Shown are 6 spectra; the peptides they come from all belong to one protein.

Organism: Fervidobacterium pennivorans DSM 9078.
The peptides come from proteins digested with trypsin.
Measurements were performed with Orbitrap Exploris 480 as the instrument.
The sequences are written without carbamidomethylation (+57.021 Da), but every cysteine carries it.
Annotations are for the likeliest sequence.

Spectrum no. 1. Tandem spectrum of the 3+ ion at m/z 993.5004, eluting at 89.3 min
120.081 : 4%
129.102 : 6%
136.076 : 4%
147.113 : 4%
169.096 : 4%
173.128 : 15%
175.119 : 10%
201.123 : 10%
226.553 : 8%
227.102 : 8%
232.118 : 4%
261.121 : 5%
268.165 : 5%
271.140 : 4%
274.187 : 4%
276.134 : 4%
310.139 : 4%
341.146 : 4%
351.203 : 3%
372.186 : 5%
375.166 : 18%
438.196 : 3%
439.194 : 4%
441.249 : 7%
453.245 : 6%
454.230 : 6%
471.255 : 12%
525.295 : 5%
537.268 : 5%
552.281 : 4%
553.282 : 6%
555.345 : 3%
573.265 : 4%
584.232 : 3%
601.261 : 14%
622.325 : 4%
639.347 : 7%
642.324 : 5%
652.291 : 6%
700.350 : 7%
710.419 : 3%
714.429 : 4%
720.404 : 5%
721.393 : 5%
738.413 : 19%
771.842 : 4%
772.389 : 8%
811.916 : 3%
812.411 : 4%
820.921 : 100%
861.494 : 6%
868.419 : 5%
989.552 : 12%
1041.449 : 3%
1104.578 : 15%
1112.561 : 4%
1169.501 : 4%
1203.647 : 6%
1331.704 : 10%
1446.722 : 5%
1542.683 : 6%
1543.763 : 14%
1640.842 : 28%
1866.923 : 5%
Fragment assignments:
175.119	y1
274.187	y2
714.429	y6
861.494	y7
989.552	y8
1104.578	y9
1203.647	y10
1331.704	y12
1446.722	y13
772.389	y14^2
1640.842	y15
820.921	y15^2
1866.923	y17
201.123	b2
372.186	b4
471.255	b5
639.347	b7
738.413	b8
1112.561	b11
811.916	y15-18^2
812.411	y15-17^2
453.245	b5-18
454.230	b5-17
622.325	b7-17
720.404	b8-18
721.393	b8-17
173.128	a2
710.419	a8
169.096	int(PA)
227.102	int(PE)
261.121	int(PY)
268.165	int(VPA)
271.140	int(VGN)
276.134	int(QF)
310.139	int(PPD)
341.146	int(NPE)
375.166	int(PYN)
438.196	int(NPEP)
537.268	int(PPDGAV)
601.261	int(PYNPE)
642.324	int(PAVPYN)
120.081	imm F
136.076	imm Y
Top candidate: TVGNVPAVPYNPEPPDGAVDQFNNLVVR (0.99)

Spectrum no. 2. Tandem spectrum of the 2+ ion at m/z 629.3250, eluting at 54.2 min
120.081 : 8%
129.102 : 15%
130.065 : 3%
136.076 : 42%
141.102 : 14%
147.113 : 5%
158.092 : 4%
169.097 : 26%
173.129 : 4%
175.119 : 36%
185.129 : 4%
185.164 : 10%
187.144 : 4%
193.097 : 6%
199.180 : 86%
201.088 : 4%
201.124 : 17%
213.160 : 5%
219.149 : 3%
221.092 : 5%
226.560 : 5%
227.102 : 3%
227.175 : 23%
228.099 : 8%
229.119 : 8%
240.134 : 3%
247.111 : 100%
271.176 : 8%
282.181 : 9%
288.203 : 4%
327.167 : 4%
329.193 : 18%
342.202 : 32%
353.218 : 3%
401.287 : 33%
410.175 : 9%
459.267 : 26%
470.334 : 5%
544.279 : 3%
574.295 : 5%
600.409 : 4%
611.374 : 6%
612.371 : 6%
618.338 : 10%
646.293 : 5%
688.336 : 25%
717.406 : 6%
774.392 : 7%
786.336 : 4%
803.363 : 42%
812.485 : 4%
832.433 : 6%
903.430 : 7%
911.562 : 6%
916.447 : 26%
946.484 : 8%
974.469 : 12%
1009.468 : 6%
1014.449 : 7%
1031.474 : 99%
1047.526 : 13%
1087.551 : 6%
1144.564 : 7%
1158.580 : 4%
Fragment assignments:
175.119	y1
288.203	y2
459.267	y4
574.295	y5
688.336	y6
803.363	y7
916.447	y8
1031.474	y9
1144.564	y10
227.175	b2
342.202	b3
158.092	y1-17
271.176	y2-17
786.336	y7-17
1014.449	y9-17
199.180	a2
201.124	int(ID-28)
229.119	int(ID)
Top candidate: LIDIDNDGNLR (0.99)

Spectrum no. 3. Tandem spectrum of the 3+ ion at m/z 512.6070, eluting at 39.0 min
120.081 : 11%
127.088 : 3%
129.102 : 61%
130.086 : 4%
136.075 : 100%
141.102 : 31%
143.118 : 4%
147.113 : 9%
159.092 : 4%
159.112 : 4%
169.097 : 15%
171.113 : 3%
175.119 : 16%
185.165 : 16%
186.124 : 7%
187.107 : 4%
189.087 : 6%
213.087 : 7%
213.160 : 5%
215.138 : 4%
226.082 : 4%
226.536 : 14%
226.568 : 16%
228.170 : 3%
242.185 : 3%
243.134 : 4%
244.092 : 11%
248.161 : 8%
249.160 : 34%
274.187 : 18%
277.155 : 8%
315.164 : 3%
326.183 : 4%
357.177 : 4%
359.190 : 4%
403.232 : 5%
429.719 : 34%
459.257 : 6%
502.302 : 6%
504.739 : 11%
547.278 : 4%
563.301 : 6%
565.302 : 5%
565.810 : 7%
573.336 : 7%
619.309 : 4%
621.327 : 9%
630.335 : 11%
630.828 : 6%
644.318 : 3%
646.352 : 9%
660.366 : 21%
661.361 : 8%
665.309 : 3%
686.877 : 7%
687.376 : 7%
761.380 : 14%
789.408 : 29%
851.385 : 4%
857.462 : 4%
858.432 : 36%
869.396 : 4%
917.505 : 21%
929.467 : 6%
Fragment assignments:
175.119	y1
274.187	y2
403.232	y3
502.302	y4
573.336	y5
660.366	y6
789.408	y7
917.505	y8
459.257	y8^2
565.810	y10^2
630.335	y11^2
686.877	y12^2
277.155	b2
619.309	b5
621.327	y11-18^2
858.432	b7-18
429.719	b7-18^2
249.160	a2
143.118	int(AV-28)
171.113	int(AV)
215.138	int(LE-28)
226.082	int(EN-18)
228.170	int(VK)
243.134	int(LE)
244.092	int(EN)
357.177	int(LEN)
136.075	imm Y
687.376	y12^2 13C
Top candidate: YLENVKESAVEVR (0.99)

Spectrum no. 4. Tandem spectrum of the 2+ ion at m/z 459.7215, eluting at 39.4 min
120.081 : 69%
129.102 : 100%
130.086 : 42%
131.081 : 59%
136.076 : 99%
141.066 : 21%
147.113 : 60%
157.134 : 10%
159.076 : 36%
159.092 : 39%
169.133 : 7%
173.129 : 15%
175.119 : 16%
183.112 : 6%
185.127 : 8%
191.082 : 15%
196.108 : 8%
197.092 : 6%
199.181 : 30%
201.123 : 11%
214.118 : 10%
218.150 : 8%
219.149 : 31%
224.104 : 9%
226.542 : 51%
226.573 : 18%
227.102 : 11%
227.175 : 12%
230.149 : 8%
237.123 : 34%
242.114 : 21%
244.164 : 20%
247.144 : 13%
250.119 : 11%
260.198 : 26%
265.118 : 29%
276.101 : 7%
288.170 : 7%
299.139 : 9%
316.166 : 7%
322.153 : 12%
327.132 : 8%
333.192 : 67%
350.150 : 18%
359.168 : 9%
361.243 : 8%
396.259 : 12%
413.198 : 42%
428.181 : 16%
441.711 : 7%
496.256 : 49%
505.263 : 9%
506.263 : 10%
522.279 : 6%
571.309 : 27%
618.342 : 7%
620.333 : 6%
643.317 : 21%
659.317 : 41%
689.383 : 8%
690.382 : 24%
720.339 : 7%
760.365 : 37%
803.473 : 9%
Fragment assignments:
147.113	y1
333.192	y2
496.256	y3
659.317	y4
760.365	y5
159.076	b2
129.102	y1-18
130.086	y1-17
316.166	y2-17
141.066	b2-18
242.114	b3-18
131.081	a2
428.181	int(TYY)
136.076	imm Y
159.092	imm W
Top candidate: GTTYYWK (0.99)

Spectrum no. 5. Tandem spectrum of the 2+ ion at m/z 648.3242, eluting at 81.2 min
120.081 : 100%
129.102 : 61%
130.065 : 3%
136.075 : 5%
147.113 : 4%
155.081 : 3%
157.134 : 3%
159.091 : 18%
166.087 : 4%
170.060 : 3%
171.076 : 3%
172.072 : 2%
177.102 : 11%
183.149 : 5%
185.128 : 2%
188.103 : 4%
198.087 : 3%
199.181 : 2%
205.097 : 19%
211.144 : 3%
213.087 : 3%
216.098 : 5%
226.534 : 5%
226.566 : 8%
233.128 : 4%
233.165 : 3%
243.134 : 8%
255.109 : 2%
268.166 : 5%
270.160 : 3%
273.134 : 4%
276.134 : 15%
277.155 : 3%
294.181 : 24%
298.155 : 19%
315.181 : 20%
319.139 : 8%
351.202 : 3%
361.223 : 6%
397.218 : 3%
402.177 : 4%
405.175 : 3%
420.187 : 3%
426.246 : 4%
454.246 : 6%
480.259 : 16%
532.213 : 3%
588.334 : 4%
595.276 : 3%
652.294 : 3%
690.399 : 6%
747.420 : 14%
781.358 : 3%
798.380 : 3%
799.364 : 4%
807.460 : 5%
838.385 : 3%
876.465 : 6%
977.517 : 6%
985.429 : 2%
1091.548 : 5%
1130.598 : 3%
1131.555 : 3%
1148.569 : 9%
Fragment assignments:
166.087	y1
294.181	y2
480.259	y3
690.399	y5
747.420	y6
876.465	y7
977.517	y8
1091.548	y9
1148.569	y10
205.097	b2
319.139	b3
420.187	b4
277.155	y2-17
1131.555	y10-17
402.177	b4-18
532.213	b5-17
798.380	b8-18
799.364	b8-17
985.429	b9-17
177.102	a2
155.081	int(GP)
172.072	int(GN)
183.149	int(PI-28)
188.103	int(NT-28)
198.087	int(NT-18)
211.144	int(PI)
216.098	int(NT)
268.166	int(GPI)
315.181	int(WK)
454.246	int(GPIW)
120.081	imm F
159.091	imm W
Top candidate: FGNTEGPIWKF (0.99)

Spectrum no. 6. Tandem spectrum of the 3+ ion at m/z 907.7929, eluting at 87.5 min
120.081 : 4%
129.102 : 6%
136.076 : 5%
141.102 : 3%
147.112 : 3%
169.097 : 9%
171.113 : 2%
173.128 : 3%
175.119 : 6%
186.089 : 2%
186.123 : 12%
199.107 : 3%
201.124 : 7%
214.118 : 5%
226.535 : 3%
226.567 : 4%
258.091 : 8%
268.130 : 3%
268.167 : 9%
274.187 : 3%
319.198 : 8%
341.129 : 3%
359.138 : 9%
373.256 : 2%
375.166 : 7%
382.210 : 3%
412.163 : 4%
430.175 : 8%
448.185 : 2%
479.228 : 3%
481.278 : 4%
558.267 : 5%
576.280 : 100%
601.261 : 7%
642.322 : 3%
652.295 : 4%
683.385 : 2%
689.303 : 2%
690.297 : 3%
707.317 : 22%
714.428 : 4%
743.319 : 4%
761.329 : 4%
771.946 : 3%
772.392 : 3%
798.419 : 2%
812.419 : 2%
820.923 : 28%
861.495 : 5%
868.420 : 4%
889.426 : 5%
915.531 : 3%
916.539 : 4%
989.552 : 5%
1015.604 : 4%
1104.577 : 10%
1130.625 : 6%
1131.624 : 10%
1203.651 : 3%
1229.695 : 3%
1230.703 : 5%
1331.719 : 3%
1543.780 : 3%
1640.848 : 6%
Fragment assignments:
175.119	y1
274.187	y2
373.256	y3
714.428	y6
861.495	y7
989.552	y8
1104.577	y9
1203.651	y10
1331.719	y12
1543.780	y14
772.392	y14^2
1640.848	y15
820.923	y15^2
214.118	b2
382.210	b4
481.278	b5
812.419	y15-17^2
186.123	a2
268.167	int(VPA)
375.166	int(PYN)
601.261	int(PYNPE)
642.322	int(PAVPYN)
120.081	imm F
136.076	imm Y
Top candidate: NVPAVPYNPEPPDGAVDQFNNLVVR (0.99)

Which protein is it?
Fibronectin type-III domain-containing protein (Ferpe_1845, H9UEF3).

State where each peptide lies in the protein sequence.
GTTYYWK (527-533), TVGNVPAVPYNPEPPDGAVDQFNNLVVR (551-578), NVPAVPYNPEPPDGAVDQFNNLVVR (554-578), YLENVKESAVEVR (601-613), FGNTEGPIWKF (631-641), LIDIDNDGNLR (1069-1079).

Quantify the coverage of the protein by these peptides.
The peptides cover 70 of the 1131 residues, i.e. 6%.